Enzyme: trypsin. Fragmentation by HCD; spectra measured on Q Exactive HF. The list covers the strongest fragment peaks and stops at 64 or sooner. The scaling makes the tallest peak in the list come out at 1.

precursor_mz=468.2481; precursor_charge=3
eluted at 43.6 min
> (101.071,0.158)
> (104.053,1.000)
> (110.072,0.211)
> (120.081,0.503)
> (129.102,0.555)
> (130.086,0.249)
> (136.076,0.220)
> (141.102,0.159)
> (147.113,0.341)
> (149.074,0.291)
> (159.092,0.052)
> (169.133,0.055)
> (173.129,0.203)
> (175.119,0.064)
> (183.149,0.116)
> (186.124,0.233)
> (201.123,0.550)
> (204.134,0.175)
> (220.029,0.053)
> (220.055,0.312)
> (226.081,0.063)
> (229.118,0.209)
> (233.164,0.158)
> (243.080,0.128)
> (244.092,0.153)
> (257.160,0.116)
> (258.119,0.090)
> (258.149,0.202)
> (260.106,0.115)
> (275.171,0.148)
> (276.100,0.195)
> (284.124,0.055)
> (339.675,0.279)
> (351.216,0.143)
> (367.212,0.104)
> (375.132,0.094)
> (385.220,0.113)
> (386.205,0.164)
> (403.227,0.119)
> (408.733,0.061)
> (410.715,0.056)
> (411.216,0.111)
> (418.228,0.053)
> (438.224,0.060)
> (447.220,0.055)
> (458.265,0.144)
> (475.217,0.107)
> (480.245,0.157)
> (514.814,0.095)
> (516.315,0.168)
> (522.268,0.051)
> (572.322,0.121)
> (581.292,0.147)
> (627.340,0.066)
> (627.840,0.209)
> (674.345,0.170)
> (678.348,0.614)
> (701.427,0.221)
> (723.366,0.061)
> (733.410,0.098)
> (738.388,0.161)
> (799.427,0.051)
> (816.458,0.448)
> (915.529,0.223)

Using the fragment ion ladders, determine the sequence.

The precursor at m/z 468.2481 with charge 3+ has a neutral mass of 1401.722 Da.

We read the y series from the C-terminus, starting from water plus a proton (19.018):
y1 147.113: +128.095 = K
y2 275.171: +128.058 = Q
y3 403.227: +128.056 = Q
y4 516.315: +113.088 = L/I
y5 701.427: +185.112 = K(+57.02)
y6 816.458: +115.031 = D
y7 915.529: +99.071 = V
Step from the final y ion to the whole peptide (MH+): 487.20 = residues not identified by this step

b ions, from the N-terminus, starting at a proton (1.007):
b2 260.106: +259.099 = possibly C(+57.02) + V, or M + Q
b3 375.132: +115.026 = D

The complement of y 915.529 lies 113.08 from b 375.132: L/I

Reading, N- to C-terminus: {259.099}DLVDK(+57.02)LQQK (unresolved stretches are given as masses). Each L may be isoleucine.

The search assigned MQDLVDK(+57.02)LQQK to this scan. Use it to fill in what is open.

- MQ: calculated 259.099, observed 259.099
Calculated mass 1401.729 Da; observed 1401.722 Da.

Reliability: 0.90
Fragment ions:
m/z 147.113: y1
m/z 275.171: y2
m/z 403.227: y3
m/z 516.315: y4
m/z 701.427: y5
m/z 351.216: y5^2
m/z 816.458: y6
m/z 408.733: y6^2
m/z 915.529: y7
m/z 458.265: y7^2
m/z 514.814: y8^2
m/z 572.322: y9^2
m/z 260.106: b2
m/z 375.132: b3
m/z 129.102: y1-H2O
m/z 130.086: y1-NH3
m/z 257.160: y2-H2O
m/z 258.149: y2-NH3
m/z 385.220: y3-H2O
m/z 386.205: y3-NH3
m/z 799.427: y6-NH3
m/z 627.340: y10-H2O^2
m/z 627.840: y10-NH3^2
m/z 243.080: b2-NH3
m/z 101.071: Imm-Q
m/z 104.053: Imm-M